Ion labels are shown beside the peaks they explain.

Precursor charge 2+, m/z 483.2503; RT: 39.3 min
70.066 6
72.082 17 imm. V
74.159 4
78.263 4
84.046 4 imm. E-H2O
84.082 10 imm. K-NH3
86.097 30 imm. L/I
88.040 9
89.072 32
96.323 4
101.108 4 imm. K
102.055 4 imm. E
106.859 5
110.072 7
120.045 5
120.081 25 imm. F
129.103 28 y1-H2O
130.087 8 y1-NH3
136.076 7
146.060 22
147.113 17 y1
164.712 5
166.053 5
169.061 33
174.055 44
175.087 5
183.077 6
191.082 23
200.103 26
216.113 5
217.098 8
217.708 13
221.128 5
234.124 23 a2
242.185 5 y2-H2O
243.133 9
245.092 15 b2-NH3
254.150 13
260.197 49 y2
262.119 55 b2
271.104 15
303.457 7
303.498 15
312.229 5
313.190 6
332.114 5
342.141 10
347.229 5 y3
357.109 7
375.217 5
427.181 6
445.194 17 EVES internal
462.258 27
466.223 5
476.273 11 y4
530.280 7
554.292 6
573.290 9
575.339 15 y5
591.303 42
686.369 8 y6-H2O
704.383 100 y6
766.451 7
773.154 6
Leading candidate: NFEVESLK
Confidence in the match: near certain, 99%
Mods: none | Molecular formula: C43H68N10O15 | Theoretical neutral mass: 964.4866 Da | Share of listed intensity explained: 48% | Backbone bonds with an ion: 6 of 7 | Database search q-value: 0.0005 | Organism: Drosophila melanogaster | Observed mass: 964.486 Da

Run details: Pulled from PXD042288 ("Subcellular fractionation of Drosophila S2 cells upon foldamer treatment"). Sample from Drosophila melanogaster. Sample details: material: cultured cells; medium: Schneider's Drosophila medium; time: 48 h. Digestion: trypsin. Spectra from Q Exactive HF, fragmentation method HCD.